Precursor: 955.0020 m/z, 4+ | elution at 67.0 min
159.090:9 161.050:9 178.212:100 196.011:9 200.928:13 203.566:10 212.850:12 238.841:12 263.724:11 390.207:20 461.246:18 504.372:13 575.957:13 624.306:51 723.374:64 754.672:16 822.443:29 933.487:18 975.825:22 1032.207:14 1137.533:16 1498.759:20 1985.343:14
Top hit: ISVLIKDTELDKAVSALHEAFGLGGDDEAVVYAGTGR (uncertain, 60%); else something else (uncertain, 40%)
Neutral mass: 3815.979 Da
Ion assignments: y4 (390.207), y5 (461.246), y6 (624.306), y7 (723.374), y8 (822.443)

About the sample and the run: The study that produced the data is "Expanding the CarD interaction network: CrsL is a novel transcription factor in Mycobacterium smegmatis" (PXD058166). Organism(s): Mycolicibacterium smegmatis. Protein cleavage by trypsin. These are HCD spectra acquired on Orbitrap Fusion Lumos.